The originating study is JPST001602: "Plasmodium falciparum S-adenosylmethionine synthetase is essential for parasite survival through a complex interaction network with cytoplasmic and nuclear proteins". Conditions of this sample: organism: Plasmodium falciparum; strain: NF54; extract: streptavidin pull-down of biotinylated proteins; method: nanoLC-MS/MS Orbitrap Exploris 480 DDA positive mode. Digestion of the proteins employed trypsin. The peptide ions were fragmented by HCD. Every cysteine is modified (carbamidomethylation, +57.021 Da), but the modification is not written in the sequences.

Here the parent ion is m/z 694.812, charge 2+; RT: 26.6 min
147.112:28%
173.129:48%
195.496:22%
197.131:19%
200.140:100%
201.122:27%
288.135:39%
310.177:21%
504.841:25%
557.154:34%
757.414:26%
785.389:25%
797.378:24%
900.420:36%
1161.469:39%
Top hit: NLTCDFNDVYK (almost certain, 99%)
Modified residues: only the fixed ones; Elemental formula: C60H89N15O21S; Bond coverage: 5 of 10; Precursor neutral mass: 1387.609 Da; Order not shown by the fragments: N1-L2, T3-C4, F6-V9
Explained peaks: 147.112 -> y1, 310.177 -> y2, 785.389 -> y6, 900.420 -> y7, 1161.469 -> y9, 200.140 -> a2